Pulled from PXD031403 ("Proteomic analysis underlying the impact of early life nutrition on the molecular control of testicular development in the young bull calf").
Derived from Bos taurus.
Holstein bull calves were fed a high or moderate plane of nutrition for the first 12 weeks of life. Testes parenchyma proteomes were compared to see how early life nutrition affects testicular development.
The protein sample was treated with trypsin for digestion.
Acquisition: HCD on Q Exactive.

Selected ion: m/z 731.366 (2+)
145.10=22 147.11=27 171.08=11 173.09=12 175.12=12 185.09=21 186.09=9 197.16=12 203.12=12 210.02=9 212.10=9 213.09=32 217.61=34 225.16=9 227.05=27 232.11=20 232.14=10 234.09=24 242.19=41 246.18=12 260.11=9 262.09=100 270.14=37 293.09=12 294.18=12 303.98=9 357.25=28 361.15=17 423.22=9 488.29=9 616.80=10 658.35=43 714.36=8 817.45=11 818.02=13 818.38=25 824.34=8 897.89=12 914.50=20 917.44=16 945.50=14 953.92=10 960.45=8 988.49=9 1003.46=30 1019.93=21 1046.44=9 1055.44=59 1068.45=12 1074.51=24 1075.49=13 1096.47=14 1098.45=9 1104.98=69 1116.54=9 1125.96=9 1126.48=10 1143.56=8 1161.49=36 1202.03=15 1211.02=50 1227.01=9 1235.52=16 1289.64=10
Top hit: TADTQQETVMPLK [highly likely]
Calculated monoisotopic mass: 1460.7181 Da; Backbone bonds with an ion: 6 of 12; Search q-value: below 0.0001; Protein: Caldesmon 1 (CALD1, A0AAA9TRW0); Protein positions: 216-228; Taxon: Bos taurus
Ion assignments:
| m/z | ion |
|---|---|
| 145.10 | a2 |
| 147.11 | y1 |
| 173.09 | b2 |
| 242.19 | y2-H2O |
| 357.25 | y3 |
| 488.29 | y4 |
| 817.45 | y7 |
| 945.50 | y8 |
| 1289.64 | y11 |